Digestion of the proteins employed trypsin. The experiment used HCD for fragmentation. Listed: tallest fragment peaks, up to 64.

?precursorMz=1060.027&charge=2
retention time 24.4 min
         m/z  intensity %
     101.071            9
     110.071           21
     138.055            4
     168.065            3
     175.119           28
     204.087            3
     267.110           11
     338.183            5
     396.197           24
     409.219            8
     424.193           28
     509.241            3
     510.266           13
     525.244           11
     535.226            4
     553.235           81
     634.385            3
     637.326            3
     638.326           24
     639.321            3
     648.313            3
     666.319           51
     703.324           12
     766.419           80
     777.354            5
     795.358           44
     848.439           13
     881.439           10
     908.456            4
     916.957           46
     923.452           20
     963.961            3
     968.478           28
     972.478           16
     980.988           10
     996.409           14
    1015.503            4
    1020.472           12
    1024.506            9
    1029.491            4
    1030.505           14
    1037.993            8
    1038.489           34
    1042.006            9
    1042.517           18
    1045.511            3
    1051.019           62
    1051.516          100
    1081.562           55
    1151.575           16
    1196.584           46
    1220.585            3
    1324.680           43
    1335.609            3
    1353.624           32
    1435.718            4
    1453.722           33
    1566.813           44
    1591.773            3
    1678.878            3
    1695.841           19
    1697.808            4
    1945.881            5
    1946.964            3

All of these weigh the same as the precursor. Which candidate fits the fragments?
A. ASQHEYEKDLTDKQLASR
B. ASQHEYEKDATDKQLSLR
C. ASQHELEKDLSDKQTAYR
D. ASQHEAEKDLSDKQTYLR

Choice C (ASQHELEKDLSDKQTAYR). Ion matches (b and y): 9 for A, 9 for B, 26 for C and 9 for D.

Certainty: confident, 99%
Annotation: parent-NH3 2+ 1051.52, b5 553.24, y6 766.42, parent-H2O 2+ 1051.02, y9 1081.56, b6 666.32, y15 2+ 916.96, y10 1196.58, b7 795.36, y13 1566.81, y11 1324.68, b9 1038.49, y12 1453.72, b12 1353.62, b4 424.19, y1 175.12, y8 968.48, a4 396.20, y5 638.33, immonium H 110.07, b8 923.45, y14 1695.84, y16-NH3 2+ 972.48, b10 1151.58, y14 2+ 848.44, y4 510.27, b9-H2O 1020.47, a5 525.24, internal HE 267.11, y7 881.44, y16 2+ 980.99, immonium Q 101.07, y17 2+ 1024.51, y3 409.22, y2 338.18, b7-H2O 777.35, b5-H2O 535.23, y12-H2O 1435.72, y15-NH3 2+ 908.46, y17-H2O 2+ 1015.50, b6-H2O 648.31, b12-H2O 1335.61, b11-H2O 1220.59, b14-H2O 1591.77, b17-H2O 2+ 963.96